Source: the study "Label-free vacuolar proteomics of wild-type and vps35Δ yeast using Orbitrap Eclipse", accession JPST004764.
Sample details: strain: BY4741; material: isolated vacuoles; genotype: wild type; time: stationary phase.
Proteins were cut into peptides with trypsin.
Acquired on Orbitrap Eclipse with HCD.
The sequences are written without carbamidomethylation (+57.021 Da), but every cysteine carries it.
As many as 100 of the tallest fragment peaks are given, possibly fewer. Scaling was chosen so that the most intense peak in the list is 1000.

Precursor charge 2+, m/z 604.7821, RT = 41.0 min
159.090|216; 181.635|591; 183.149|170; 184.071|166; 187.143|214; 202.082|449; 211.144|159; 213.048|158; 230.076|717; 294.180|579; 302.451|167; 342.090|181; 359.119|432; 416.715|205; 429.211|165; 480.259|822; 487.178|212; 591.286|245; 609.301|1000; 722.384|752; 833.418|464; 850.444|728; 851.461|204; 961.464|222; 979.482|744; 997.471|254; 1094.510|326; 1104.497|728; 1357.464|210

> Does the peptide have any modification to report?
No, none.

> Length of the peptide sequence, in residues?
Peptide length = 9 residues.

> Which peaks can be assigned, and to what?
159.090  immonium W
202.082  a2
213.048  b2-NH3
230.076  b2
294.180  y2
342.090  b3-NH3
359.119  b3
416.715  y6-H2O++
429.211  int IEW
480.259  y3
487.178  b4
591.286  y4-H2O
609.301  y4
722.384  y5
833.418  y6-NH3
850.444  y6
979.482  y7
1094.510  y8

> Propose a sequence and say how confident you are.
#1 NDEQIEWFK | 99%

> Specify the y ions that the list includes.
y2, y3, y4, y5, y6, y7 and y8.

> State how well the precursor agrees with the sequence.
Referenced to the computed m/z of 604.7828, the error is -1.1 ppm.